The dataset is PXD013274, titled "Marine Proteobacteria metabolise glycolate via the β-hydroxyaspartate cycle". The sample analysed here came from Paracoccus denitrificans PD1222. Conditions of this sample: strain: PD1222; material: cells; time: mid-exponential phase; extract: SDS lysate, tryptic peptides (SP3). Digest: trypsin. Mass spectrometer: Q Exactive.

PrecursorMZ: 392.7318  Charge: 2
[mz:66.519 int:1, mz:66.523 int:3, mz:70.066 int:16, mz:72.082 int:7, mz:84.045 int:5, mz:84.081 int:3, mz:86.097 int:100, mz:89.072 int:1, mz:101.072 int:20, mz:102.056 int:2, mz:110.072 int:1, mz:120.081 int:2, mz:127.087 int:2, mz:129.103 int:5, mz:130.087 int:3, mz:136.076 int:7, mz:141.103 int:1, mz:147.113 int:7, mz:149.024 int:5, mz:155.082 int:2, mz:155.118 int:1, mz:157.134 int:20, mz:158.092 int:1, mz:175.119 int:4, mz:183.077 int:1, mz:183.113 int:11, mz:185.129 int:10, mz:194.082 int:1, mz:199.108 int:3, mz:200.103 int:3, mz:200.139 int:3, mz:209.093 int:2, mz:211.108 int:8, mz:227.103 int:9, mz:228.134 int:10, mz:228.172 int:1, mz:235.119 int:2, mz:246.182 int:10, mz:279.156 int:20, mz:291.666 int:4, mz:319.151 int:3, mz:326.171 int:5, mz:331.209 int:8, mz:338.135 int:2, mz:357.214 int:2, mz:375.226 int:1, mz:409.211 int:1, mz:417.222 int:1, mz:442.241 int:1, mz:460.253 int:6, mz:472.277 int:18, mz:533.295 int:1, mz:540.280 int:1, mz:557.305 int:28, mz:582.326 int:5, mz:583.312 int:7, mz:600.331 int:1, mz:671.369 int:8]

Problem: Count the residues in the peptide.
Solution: Peptide length = 7 residues.

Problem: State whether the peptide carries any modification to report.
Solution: Nope.

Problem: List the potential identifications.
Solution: LAQPEVK (very high)

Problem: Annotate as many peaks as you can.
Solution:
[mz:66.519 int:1 unknown, mz:66.523 int:3 unknown, mz:70.066 int:16 immonium P, mz:72.082 int:7 immonium V, mz:84.045 int:5 immonium E-H2O, mz:84.081 int:3 immonium K-NH3, mz:86.097 int:100 immonium L/I, mz:89.072 int:1 unknown, mz:101.072 int:20 immonium Q, mz:102.056 int:2 immonium E, mz:110.072 int:1 unknown, mz:120.081 int:2 unknown, mz:127.087 int:2 unknown, mz:129.103 int:5 y1-H2O, mz:130.087 int:3 y1-NH3, mz:136.076 int:7 unknown, mz:141.103 int:1 unknown, mz:147.113 int:7 y1, mz:149.024 int:5 unknown, mz:155.082 int:2 unknown, mz:155.118 int:1 unknown, mz:157.134 int:20 a2, mz:158.092 int:1 unknown, mz:175.119 int:4 unknown, mz:183.077 int:1 unknown, mz:183.113 int:11 unknown, mz:185.129 int:10 b2, mz:194.082 int:1 unknown, mz:199.108 int:3 internal PE-CO, mz:200.103 int:3 internal AQ, mz:200.139 int:3 unknown, mz:209.093 int:2 internal PE-H2O, mz:211.108 int:8 unknown, mz:227.103 int:9 internal PE, mz:228.134 int:10 unknown, mz:228.172 int:1 y2-H2O, mz:235.119 int:2 unknown, mz:246.182 int:10 y2, mz:279.156 int:20 unknown, mz:291.666 int:4 y5-H2O(2+), mz:319.151 int:3 unknown, mz:326.171 int:5 internal PEV, mz:331.209 int:8 unknown, mz:338.135 int:2 unknown, mz:357.214 int:2 y3-H2O, mz:375.226 int:1 y3, mz:409.211 int:1 unknown, mz:417.222 int:1 unknown, mz:442.241 int:1 unknown, mz:460.253 int:6 unknown, mz:472.277 int:18 y4, mz:533.295 int:1 unknown, mz:540.280 int:1 unknown, mz:557.305 int:28 unknown, mz:582.326 int:5 y5-H2O, mz:583.312 int:7 y5-NH3, mz:600.331 int:1 y5, mz:671.369 int:8 y6]

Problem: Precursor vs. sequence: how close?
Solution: The calculated value is m/z 392.7318, and the resulting error is 0.0 ppm.